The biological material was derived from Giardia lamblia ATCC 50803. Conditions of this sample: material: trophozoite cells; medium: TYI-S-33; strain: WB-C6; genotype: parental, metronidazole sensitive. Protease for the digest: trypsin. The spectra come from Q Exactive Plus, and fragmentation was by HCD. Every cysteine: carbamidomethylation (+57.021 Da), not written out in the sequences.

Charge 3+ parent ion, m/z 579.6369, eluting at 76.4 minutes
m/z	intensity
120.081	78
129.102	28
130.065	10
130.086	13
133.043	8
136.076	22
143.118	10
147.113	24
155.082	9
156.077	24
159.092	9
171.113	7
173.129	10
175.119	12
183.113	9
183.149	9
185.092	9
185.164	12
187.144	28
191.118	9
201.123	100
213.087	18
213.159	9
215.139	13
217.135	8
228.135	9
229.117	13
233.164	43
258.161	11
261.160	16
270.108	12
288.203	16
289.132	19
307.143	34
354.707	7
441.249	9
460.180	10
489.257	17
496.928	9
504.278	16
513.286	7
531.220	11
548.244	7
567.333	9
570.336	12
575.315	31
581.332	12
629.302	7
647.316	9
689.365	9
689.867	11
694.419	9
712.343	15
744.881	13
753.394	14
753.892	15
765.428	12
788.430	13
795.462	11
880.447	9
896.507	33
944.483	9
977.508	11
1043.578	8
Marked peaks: 156.077 y(1); 441.249 y(4); 354.707 y(7)++; 765.428 y(8); 880.447 y(9); 977.508 y(10); 489.257 y(10)++; 548.244 b(5); 647.316 b(6); 460.180 b(4)-NH3; 531.220 b(5)-NH3; 629.302 b(6)-H2O; 136.076 immonium Y
Possible identities:
#1 QYQGAVLPDGPGLTALH (prob. 99%)
Formula: C78H121N21O24; Calculated monoisotopic mass: 1735.8893 Da; Mass error: -0.3 ppm; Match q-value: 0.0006; Protein's organism: Giardia intestinalis; Precursor neutral mass: 1735.889 Da